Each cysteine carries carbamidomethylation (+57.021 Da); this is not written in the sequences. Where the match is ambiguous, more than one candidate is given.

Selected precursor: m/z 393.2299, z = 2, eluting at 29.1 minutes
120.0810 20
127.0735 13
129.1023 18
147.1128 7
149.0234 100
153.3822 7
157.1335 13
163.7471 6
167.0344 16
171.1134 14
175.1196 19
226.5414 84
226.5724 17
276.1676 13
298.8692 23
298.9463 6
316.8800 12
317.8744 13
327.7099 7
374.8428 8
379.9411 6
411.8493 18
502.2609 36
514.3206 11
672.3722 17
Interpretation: IGLPETR - 0.95
Modified residues: none
Molecular formula: C34H60N10O11
Theoretical neutral mass: 784.4443 Da
Error: +1.2 ppm
Share of listed intensity explained: 20%
Neutral mass: 784.445 Da
Stretches of unproven order: P4-E5
Peaks accounted for: {"502.2609": "y(4)", "175.1196": "y(1)", "672.3722": "y(6)", "171.1134": "b(2)", "276.1676": "y(2)"}

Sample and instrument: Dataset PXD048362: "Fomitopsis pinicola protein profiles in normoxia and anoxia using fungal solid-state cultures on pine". Taxon: Fomitopsis pinicola. enzyme=trypsin. Analysis was carried out on Orbitrap Exploris 480.